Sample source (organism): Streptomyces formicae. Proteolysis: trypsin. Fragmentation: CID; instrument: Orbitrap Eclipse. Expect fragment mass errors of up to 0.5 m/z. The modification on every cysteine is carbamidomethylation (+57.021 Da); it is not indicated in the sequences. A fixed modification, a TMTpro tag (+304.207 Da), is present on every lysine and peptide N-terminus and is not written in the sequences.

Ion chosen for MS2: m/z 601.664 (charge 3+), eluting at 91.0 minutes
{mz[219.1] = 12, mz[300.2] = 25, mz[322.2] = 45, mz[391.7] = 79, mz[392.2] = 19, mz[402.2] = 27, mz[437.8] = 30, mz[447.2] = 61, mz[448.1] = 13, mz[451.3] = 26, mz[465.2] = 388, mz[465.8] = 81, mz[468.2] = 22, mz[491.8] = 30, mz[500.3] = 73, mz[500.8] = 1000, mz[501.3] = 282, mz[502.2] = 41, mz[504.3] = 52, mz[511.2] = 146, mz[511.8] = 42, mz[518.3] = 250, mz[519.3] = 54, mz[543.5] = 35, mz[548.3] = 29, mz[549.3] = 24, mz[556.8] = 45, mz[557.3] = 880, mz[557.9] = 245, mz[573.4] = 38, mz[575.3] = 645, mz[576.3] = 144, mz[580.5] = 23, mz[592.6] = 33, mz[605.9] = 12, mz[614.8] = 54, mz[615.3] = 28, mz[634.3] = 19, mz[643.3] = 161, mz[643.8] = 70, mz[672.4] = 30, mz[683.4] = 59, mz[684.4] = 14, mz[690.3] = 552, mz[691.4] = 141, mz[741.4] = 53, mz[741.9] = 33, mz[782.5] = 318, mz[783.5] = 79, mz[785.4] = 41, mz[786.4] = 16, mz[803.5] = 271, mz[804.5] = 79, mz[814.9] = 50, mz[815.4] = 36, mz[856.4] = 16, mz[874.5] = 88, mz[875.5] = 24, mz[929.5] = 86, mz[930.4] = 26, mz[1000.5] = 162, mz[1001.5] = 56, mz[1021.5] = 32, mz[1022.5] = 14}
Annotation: y2 322.2, y4 518.3, y5 575.3, y6 690.3, y7 803.5, y7²⁺ 402.2, y8 874.5, y8²⁺ 437.8, y9 1021.5, y9²⁺ 511.2, b1 468.2, b4 683.4, b5 782.5, b6 929.5, b6²⁺ 465.2, b7 1000.5, b7²⁺ 500.8, b10²⁺ 643.3, y4-H2O 500.3, y6-H2O 672.4, b7-H2O²⁺ 491.8, b8-H2O²⁺ 548.3, b8²⁺ or y5-H2O 557.3, y4 13C 519.3, y5 13C 576.3, b4 13C 684.4, y6 13C 691.4, b5 13C 783.5, y7 13C 804.5, y8 13C 875.5, b6 13C 930.4, b7 13C 1001.5, y9 13C 1022.5
Likeliest peptide: YGTGVFAIDGPVFR
Certainty: very high
Modifications: only the fixed ones; Molecular formula: C79[13C]7H128N18[15N]2O22; Monoisotopic mass: 1801.9688 Da; Bond coverage: 9 of 13; Source protein: Archaeal seryl-tRNA synthetase-related sequence (KY5_4562, A0A291QCR6); Residues: 209-222; Protein's organism: Streptomyces formicae; Measured neutral mass: 1801.970 Da; Order not shown by the fragments: G2-G4, P11-V12, F13-R14